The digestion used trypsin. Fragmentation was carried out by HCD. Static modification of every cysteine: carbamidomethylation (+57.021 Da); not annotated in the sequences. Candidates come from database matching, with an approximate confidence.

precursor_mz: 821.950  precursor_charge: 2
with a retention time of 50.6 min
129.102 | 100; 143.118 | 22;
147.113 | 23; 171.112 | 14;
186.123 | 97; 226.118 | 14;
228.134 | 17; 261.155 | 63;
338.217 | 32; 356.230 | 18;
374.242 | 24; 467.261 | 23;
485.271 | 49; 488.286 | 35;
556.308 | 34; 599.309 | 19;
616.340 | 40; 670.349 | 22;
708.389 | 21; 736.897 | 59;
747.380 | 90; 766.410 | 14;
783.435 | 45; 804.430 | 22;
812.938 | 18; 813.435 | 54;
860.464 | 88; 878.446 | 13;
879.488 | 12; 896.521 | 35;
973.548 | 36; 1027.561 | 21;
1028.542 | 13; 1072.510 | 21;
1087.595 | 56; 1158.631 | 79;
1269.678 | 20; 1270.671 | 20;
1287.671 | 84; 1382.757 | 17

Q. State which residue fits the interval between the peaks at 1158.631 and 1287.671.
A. A gap of 129.040 fits glutamate (E), residue mass 129.043.

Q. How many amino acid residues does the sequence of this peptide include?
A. It has 15 residues.

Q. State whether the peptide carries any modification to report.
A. None.

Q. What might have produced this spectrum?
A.
- GLGKEANLLMQNLNK 0.99

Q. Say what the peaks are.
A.
  147.113 y1
  261.155 y2
  374.242 y3
  488.286 y4
  616.340 y5
  747.380 y6
  860.464 y7
  973.548 y8
  1087.595 y9
  1158.631 y10
  1287.671 y11
  708.389 y12^2+
  736.897 y13^2+
  171.112 b2
  228.134 b3
  356.230 b4
  485.271 b5
  556.308 b6
  670.349 b7
  783.435 b8
  896.521 b9
  1027.561 b10
  1382.757 b13
  129.102 y1-H2O
  599.309 y5-NH3
  338.217 b4-H2O
  467.261 b5-H2O
  766.410 b8-NH3
  879.488 b9-NH3
  143.118 a2
  812.938 parent-H2O^2+
  813.435 parent-NH3^2+
  186.123 internal GK

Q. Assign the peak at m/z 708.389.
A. Peak m/z 708.389 -> y12^2+: the last 12 residues (KEANLLMQNLNK), charge 2+.

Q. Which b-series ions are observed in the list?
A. b2, b3, b4, b5, b6, b7, b8, b9, b10 and b13.

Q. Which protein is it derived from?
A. Beta-taxilin (TXLNB, Q8N3L3), residues 140 to 154.